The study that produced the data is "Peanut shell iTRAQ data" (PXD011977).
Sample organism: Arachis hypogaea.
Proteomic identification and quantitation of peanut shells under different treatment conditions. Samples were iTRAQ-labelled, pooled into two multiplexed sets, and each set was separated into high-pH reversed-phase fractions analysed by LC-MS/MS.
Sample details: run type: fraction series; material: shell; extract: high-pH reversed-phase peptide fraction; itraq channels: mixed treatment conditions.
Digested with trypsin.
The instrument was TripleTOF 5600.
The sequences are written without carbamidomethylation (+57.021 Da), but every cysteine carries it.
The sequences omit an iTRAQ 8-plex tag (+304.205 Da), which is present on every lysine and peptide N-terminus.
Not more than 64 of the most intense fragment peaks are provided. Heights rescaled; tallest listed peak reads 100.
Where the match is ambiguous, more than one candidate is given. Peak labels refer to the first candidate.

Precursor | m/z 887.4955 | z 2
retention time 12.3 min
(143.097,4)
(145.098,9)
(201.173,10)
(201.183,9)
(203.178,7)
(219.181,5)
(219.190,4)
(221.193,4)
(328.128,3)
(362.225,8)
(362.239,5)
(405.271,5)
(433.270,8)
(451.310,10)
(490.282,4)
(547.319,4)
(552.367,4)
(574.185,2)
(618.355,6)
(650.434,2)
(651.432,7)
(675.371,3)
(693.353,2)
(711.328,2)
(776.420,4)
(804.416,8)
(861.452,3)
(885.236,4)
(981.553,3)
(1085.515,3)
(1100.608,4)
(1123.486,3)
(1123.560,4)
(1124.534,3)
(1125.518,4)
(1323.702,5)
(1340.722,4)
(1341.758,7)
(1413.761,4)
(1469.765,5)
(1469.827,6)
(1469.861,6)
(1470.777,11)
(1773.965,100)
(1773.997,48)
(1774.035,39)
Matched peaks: 451.310 [y1] | 552.367 [y2] | 651.432 [y3] | 362.239 [b1] | 433.270 [b2] | 547.319 [b4] | 618.355 [b5] | 675.371 [b6] | 804.416 [b7] | 861.452 [b8] | 1323.702 [y11-H2O] | 405.271 [a2] | 776.420 [a7] | 1773.965 [precursor]
Match: GAGGAGEGFDVTK (confidence 99%)
Mods: only the fixed ones | Error: +13.9 ppm | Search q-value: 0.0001 | Order not shown by the fragments: F9-D10